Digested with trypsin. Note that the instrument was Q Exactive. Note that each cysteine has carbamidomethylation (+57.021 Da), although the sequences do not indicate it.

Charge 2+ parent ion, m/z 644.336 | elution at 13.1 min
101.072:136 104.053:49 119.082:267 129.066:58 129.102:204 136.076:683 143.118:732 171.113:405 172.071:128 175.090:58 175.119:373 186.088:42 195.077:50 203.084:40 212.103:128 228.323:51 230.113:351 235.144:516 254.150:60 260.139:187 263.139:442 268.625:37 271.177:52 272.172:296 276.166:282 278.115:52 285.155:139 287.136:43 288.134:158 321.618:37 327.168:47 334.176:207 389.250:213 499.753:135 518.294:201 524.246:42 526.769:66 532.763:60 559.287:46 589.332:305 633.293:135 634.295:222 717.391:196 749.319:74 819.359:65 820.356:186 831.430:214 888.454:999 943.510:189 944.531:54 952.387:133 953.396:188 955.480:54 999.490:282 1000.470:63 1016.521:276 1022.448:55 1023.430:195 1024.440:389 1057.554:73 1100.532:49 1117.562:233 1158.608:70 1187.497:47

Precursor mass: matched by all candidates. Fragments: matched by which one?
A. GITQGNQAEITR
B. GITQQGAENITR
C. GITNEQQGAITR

A
Matched b and y fragment ions: 12 for A, 8 for B and 7 for C.

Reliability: 0.99
Interpreted peaks: 101.072 -> Q immonium, 143.118 -> a2, 171.113 -> b2, 172.071 -> internal-GN, 175.119 -> y1, 186.088 -> internal-QG, 212.103 -> internal-TQ-H2O, 230.113 -> internal-TQ, 254.150 -> b3-H2O, 276.166 -> y2, 287.136 -> internal-TQG, 389.250 -> y3, 499.753 -> y9-H2O 2+, 518.294 -> y4, 559.287 -> y10 2+, 589.332 -> y5, 717.391 -> y6, 831.430 -> y7, 888.454 -> y8, 999.490 -> y9-NH3, 1016.521 -> y9, 1100.532 -> y10-NH3, 1117.562 -> y10